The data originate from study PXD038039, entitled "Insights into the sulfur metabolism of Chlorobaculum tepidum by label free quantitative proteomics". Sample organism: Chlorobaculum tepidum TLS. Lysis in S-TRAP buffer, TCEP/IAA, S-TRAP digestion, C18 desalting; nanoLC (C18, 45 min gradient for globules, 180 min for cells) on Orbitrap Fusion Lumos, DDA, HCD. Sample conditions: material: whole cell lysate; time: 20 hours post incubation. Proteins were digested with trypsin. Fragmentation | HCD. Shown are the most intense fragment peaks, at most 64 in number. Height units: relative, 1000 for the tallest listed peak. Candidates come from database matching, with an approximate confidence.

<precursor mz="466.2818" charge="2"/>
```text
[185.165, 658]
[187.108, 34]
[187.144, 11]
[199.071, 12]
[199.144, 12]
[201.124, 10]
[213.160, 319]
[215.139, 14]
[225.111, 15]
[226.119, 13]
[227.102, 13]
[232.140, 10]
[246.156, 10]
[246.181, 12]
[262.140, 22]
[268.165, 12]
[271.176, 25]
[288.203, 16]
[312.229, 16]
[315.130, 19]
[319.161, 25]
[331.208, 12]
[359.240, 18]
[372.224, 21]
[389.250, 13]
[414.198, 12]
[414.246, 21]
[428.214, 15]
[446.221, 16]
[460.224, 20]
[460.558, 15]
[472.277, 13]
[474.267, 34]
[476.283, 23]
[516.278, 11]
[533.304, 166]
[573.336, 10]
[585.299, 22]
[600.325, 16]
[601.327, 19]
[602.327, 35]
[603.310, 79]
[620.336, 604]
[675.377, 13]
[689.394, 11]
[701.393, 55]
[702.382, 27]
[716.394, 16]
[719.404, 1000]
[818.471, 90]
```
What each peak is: 185.165 (a(2)), 187.108 (int VS), 187.144 (int TL-CO), 199.144 (int VV), 213.160 (b(2)), 215.139 (int TL), 271.176 (y(2)-NH3), 288.203 (y(2)), 312.229 (b(3)), 372.224 (y(3)-NH3), 389.250 (y(3)), 476.283 (y(4)), 516.278 (y(5)-NH3), 533.304 (y(5)), 602.327 (y(6)-H2O), 603.310 (y(6)-NH3), 620.336 (y(6)), 701.393 (y(7)-H2O), 702.382 (y(7)-NH3), 719.404 (y(7)), 818.471 (y(8))
Rank 1: LVVSGSTLR
ID confidence: high
Alternative assignments: none close
Modifications: none | Error: -0.8 ppm | Backbone bonds with an ion: 7 of 8 | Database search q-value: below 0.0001 | Organism: Chlorobaculum tepidum | Observed mass: 930.549 Da